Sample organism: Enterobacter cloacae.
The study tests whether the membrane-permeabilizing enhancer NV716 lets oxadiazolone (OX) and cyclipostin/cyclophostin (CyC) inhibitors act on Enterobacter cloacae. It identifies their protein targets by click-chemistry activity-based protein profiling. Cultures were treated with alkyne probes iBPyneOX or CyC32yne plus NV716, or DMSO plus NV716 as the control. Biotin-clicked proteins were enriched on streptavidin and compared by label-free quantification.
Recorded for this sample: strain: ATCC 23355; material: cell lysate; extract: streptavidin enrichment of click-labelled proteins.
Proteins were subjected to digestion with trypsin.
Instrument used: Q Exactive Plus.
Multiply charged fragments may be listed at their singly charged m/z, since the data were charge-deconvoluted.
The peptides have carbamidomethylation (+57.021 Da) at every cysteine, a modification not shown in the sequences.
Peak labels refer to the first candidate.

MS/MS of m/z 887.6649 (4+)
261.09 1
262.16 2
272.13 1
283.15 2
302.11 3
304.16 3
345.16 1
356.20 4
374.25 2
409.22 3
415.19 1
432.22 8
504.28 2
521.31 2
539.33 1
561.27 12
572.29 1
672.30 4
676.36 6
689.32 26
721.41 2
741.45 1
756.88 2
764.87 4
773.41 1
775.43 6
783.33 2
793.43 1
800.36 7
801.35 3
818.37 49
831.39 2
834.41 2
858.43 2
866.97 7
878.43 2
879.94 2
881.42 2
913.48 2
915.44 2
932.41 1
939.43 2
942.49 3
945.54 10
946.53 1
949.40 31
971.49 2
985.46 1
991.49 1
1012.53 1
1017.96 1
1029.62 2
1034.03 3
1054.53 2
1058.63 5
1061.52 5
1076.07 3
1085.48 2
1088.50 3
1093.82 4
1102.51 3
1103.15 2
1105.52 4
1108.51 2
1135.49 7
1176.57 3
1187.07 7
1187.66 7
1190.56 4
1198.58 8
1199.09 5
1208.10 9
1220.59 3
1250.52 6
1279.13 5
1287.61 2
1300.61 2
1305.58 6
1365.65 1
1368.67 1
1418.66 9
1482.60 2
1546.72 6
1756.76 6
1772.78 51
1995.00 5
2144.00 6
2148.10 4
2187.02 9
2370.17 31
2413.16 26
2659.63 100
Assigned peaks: y2 at 304.16 | y3 at 432.22 | y4 at 561.27 | y5 at 689.32 | y5 2+ at 345.16 | y6 at 818.37 | y7 at 949.40 | y8 at 1135.49 | y9 at 1250.52 | y11 at 1482.60 | b3 at 374.25 | b18 at 1995.00 | b22 at 2413.16 | b24 2+ at 1365.65 | y3-NH3 at 415.19 | y4-H2O 2+ at 272.13 | y5-NH3 at 672.30 | y6-H2O at 800.36 | b22-NH3 2+ at 1198.58
Plausible peptides:
* ILFYTGVNHK[Carbamyl]IGEVHDGAATMDWMEQEQER, 35%